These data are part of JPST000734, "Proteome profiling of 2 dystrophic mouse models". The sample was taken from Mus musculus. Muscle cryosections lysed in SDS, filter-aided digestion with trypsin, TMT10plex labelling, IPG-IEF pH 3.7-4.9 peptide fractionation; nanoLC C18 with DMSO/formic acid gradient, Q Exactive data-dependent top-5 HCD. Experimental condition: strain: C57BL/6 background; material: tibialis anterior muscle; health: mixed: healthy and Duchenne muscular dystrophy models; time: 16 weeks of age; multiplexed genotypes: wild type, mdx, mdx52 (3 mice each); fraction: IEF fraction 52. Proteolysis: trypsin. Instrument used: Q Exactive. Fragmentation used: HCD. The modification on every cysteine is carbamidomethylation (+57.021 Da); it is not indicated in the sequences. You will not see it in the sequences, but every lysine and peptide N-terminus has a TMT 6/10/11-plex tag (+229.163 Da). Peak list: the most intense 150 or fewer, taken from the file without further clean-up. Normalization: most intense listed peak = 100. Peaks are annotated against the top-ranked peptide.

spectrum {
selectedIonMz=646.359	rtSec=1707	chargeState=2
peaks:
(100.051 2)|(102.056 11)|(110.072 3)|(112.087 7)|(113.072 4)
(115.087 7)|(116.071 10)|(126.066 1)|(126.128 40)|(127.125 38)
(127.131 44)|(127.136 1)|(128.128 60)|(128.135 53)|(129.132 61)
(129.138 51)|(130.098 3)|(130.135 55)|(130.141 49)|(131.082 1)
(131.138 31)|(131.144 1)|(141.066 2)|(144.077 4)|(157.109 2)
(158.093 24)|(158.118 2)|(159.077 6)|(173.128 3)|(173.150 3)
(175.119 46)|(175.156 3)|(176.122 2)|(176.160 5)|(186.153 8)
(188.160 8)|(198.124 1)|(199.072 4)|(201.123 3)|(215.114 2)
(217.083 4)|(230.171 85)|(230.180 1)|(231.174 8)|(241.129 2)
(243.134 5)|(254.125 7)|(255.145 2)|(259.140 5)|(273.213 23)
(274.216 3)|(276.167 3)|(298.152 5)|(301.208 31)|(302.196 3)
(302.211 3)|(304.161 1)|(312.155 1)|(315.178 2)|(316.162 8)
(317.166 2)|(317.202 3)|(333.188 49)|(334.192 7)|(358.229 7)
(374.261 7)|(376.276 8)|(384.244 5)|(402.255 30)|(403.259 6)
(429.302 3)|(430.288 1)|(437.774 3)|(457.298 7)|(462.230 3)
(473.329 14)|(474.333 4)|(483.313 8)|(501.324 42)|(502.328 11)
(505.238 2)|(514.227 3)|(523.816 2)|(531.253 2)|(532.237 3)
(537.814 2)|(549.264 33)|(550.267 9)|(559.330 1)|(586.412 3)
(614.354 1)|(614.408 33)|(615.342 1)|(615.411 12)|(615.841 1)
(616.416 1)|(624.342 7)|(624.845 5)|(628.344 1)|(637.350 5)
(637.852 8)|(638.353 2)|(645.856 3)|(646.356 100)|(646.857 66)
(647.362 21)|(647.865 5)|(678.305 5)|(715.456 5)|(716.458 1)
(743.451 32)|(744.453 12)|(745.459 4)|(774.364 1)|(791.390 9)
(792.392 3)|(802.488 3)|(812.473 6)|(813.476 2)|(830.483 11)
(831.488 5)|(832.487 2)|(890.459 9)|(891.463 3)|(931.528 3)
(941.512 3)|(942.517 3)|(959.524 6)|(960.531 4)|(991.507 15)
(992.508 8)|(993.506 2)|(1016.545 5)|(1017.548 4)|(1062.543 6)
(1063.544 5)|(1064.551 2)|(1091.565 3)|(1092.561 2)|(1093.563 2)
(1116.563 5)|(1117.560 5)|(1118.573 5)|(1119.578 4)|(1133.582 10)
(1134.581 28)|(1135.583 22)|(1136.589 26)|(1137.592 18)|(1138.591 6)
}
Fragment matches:
| m/z | ion |
|---|---|
| 102.056 | E immonium |
| 112.087 | R-NH3 immonium |
| 126.128 | tag reporter |
| 127.125 | tag reporter |
| 127.131 | tag reporter |
| 127.136 | tag reporter |
| 128.128 | tag reporter |
| 128.135 | tag reporter |
| 129.132 | tag reporter |
| 129.138 | tag reporter |
| 130.135 | tag reporter |
| 130.141 | tag reporter |
| 131.082 | internal GT-CO |
| 131.138 | tag reporter |
| 131.144 | tag reporter |
| 141.066 | internal GT-H2O |
| 157.109 | y1-H2O |
| 158.093 | y1-NH3 |
| 159.077 | internal GT |
| 173.128 | internal TV-CO |
| 175.119 | y1 |
| 176.122 | y1 isotope |
| 199.072 | internal ES-H2O |
| 201.123 | internal TV |
| 217.083 | internal ES |
| 230.171 | cleaved tag |
| 231.174 | cleaved tag isotope |
| 243.134 | internal LE |
| 259.140 | y2-NH3 |
| 273.213 | a1 |
| 274.216 | a1 isotope |
| 276.167 | y2 |
| 301.208 | b1 |
| 302.211 | b1 isotope |
| 315.178 | y3-H2O |
| 316.162 | y3-NH3 |
| 317.166 | y3-NH3 isotope |
| 333.188 | y3 |
| 334.192 | y3 isotope |
| 374.261 | a2 |
| 384.244 | b2-H2O |
| 402.255 | b2 |
| 403.259 | b2 isotope |
| 462.230 | y4 |
| 473.329 | a3 |
| 474.333 | a3 isotope |
| 483.313 | b3-H2O |
| 501.324 | b3 |
| 502.328 | b3 isotope |
| 531.253 | y5-H2O |
| 532.237 | y5-NH3 |
| 549.264 | y5 |
| 550.267 | y5 isotope |
| 586.412 | a4 |
| 614.408 | b4 |
| 615.411 | b4 isotope |
| 616.416 | b4 2nd isotope |
| 637.350 | p-H2O(2+) |
| 646.356 | p(2+) |
| 646.857 | p(2+) isotope |
| 647.362 | p(2+) 2nd isotope |
| 647.865 | p(2+) 3rd isotope |
| 678.305 | y6 |
| 715.456 | a5 |
| 716.458 | a5 isotope |
| 743.451 | b5 |
| 744.453 | b5 isotope |
| 745.459 | b5 2nd isotope |
| 774.364 | y7-NH3 |
| 791.390 | y7 |
| 792.392 | y7 isotope |
| 802.488 | a6 |
| 812.473 | b6-H2O |
| 813.476 | b6-H2O isotope |
| 830.483 | b6 |
| 831.488 | b6 isotope |
| 832.487 | b6 2nd isotope |
| 890.459 | y8 |
| 891.463 | y8 isotope |
| 931.528 | a7 |
| 941.512 | b7-H2O |
| 942.517 | b7-H2O isotope |
| 959.524 | b7 |
| 960.531 | b7 isotope |
| 991.507 | y9 |
| 992.508 | y9 isotope |
| 993.506 | y9 2nd isotope |
| 1016.545 | b8 |
| 1017.548 | b8 isotope |
Interpretation: ATVLESEGTR [confident]
Mods: only the fixed ones
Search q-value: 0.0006
Protein match: Stomatin-like protein 2, mitochondrial (Stoml2, Q99JB2)
Position in protein: 202-211
Taxon: Mus musculus
Order taken from the database: none